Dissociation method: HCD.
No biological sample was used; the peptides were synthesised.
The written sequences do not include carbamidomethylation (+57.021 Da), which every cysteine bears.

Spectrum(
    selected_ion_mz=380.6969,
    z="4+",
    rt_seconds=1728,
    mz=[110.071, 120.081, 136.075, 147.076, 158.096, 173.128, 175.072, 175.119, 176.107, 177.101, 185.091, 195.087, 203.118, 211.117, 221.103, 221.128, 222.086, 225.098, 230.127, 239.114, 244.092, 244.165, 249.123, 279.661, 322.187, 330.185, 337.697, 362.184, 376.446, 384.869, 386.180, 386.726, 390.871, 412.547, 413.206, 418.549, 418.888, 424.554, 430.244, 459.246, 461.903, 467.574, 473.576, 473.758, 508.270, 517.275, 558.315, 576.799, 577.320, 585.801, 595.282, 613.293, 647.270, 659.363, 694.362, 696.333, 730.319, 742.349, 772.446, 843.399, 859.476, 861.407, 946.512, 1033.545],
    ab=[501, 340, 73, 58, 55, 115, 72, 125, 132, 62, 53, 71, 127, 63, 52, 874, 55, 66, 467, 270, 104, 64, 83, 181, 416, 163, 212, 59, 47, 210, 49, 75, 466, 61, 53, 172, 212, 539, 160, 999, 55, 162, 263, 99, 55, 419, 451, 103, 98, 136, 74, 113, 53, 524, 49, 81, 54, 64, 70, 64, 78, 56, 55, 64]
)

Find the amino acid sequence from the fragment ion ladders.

The precursor ion (m/z 380.6969, charge 4+) has a neutral mass of 1518.758 Da.

y series, C-terminal residue first, counted from water plus a proton (19.018):
y1 175.119: +156.101 = R
y2 322.187: +147.068 = F
y3 459.246: +137.059 = H
y4 558.315: +99.069 = V
y5 659.363: +101.048 = T
y6 772.446: +113.083 = L/I
y7 859.476: +87.030 = S
y8 946.512: +87.036 = S
y9 1033.545: +87.033 = S
The gap from the last y ion to the whole peptide (MH+) is 486.22, which corresponds to an unresolved gap

The b series is read from the N-terminus and starts from a proton (1.007):
b2 249.123: +248.116 = a gap that could be F + T
b? 861.407: +612.284 = an unresolved gap

Joining the ladders at b 249.123 and y 1033.545: 238.11 = a gap that could be H + T

Partial sequence: (248.116 Da)(238.11 Da)SSSLTVHFR. I and L are not distinguished.

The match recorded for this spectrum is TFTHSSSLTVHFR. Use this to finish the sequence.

TF accounts for the 248.116 gap (calc. 248.116).
TH accounts for the 238.11 gap (calc. 238.107).
Calculated mass 1518.758 Da; observed 1518.758 Da.

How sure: near certain, 99%
Annotated peaks:
| m/z | ion |
|---|---|
| 459.246 | y3 |
| 221.128 | a2 |
| 424.554 | y11+++ |
| 659.363 | y5 |
| 110.071 | H immonium |
| 230.127 | y3++ |
| 390.871 | y10+++ |
| 558.315 | y4 |
| 517.275 | y9++ |
| 322.187 | y2 |
| 120.081 | F immonium |
| 239.114 | internal TH |
| 473.576 | y12+++ |
| 279.661 | y4++ |
| 330.185 | y5++ |
| 430.244 | y7++ |
| 585.801 | y10++ |
| 175.119 | y1 |
| 576.799 | y10-H2O++ |
| 473.758 | y8++ |
| 249.123 | b2 |
| 859.476 | y7 |
| 386.726 | y6++ |
| 175.072 | internal SS |
| 772.446 | y6 |
| 225.098 | internal HS |
| 843.399 | b8-H2O |
| 1033.545 | y9 |
| 211.117 | internal TH-CO |
| 147.076 | internal SS-CO |
| 861.407 | b8 |
| 508.270 | y9-H2O++ |
| 946.512 | y8 |
| 730.319 | b7-H2O |
| 221.103 | internal TH-H2O |
| 386.180 | internal FTH |